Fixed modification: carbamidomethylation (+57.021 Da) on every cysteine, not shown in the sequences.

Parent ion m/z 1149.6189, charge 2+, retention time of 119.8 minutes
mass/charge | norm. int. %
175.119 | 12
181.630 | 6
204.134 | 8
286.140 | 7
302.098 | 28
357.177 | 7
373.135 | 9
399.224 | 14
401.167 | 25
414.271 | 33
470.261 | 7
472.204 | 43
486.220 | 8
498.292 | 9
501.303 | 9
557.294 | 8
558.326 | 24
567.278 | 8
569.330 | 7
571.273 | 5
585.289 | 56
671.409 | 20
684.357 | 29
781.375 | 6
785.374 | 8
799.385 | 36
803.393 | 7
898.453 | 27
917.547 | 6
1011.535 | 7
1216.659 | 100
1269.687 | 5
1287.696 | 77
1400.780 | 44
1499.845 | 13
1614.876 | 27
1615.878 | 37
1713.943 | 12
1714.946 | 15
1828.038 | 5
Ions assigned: 204.134 y2, 414.271 y4, 501.303 y5, 558.326 y6, 671.409 y7, 917.547 y9, 1216.659 y12, 1287.696 y13, 1400.780 y14, 1499.845 y15, 1614.876 y16, 1713.943 y17, 302.098 b3, 401.167 b4, 472.204 b5, 585.289 b6, 684.357 b7, 799.385 b8, 898.453 b9, 1011.535 b10, 1269.687 y13-H2O, 567.278 b6-H2O, 781.375 b8-H2O, 557.294 a6, 286.140 internal DAV, 357.177 internal DAVA, 399.224 internal ALVD, 1615.878 y16 13C, 1714.946 y17 13C
Peptide: DDAVALVDVIAPSDFVLGSPIGK [99%]
Modified residues: none; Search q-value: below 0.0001; Protein: Peroxisomal acyl-coenzyme A oxidase 3 (Acox3, A0A9J7EZI5); Protein's organism: Cricetulus griseus; Measured neutral mass: 2297.223 Da

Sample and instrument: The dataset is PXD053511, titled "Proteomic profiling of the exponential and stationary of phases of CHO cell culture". Sample: Cricetulus griseus. The sample: strain: CHO-K1GS (non-antibody producing); material: cell pellet; medium: CD FortiCHO with 4 mM L-glutamine; treatment: cycloheximide before harvest; dose: 100 µg/ml for 5 min; time: 96 h (exponential phase). Digestion was done with trypsin. Data were collected with HCD fragmentation on Orbitrap Eclipse.